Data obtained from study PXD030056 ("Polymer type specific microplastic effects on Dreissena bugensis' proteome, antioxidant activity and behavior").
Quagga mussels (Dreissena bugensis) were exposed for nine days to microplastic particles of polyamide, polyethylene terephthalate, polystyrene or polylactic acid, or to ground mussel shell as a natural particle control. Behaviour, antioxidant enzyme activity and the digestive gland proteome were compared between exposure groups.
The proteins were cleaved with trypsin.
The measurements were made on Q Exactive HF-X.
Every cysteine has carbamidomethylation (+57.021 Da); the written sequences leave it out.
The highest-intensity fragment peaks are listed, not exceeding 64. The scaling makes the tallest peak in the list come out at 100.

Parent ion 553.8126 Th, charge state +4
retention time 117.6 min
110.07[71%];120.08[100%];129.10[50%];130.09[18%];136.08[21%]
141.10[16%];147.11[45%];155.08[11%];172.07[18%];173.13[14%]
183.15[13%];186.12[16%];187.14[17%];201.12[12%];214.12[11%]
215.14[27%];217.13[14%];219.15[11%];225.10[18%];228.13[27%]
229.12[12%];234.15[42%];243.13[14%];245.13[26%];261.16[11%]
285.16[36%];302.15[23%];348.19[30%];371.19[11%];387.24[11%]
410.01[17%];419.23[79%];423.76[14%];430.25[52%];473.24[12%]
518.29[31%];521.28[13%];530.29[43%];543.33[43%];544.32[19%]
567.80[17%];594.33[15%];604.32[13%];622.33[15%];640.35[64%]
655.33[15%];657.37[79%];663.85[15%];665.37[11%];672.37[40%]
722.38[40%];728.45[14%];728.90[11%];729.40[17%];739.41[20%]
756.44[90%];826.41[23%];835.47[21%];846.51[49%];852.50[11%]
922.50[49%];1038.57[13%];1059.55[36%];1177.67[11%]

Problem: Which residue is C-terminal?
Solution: Lysine (K)

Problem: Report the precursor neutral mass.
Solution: 2211.221 Da [(m/z − 1.00728) × 4].

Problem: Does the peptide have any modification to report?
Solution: Modifications to report: none.

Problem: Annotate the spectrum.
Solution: 147.11 is y1+, 234.15 is y2+, 348.19 is y3+, 419.23 is y4+, 518.29 is y5+, 665.37 is y6+, 722.38 is y7+, 835.47 is y8+, 922.50 is y9+, 1059.55 is y10+, 530.29 is y10++, 672.37 is y13++, 728.90 is y14++, 186.12 is b2+, 430.25 is b4+, 543.33 is b5+, 657.37 is b6+, 756.44 is b7+, 129.10 is y1-H2O+, 130.09 is y1-NH3+, 521.28 is y10-H2O++, 663.85 is y13-NH3++, 640.35 is b6-NH3+, 739.41 is b7-NH3+, 852.50 is b8-NH3+, 728.45 is a7+, 155.08 is internal-GP, 172.07 is internal-NG, 173.13 is internal-SL-CO, 201.12 is internal-SL, 214.12 is internal-NV, 217.13 is internal-PF-CO, 225.10 is internal-HS, 228.13 is internal-LN, 245.13 is internal-PF, 261.16 is internal-FL, 285.16 is internal-LNG, 302.15 is internal-GPF, 110.07 is Imm-H, 120.08 is Imm-F

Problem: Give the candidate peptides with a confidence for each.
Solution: {"KGPFLNVLNGIHSLGFVANSK": "very strong, 99%"}

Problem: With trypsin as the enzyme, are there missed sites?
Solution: Yes, 1; the enzyme did not cut after K1.

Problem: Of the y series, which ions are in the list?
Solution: y1, y2, y3, y4, y5, y6, y7, y8, y9, y10, y13 and y14.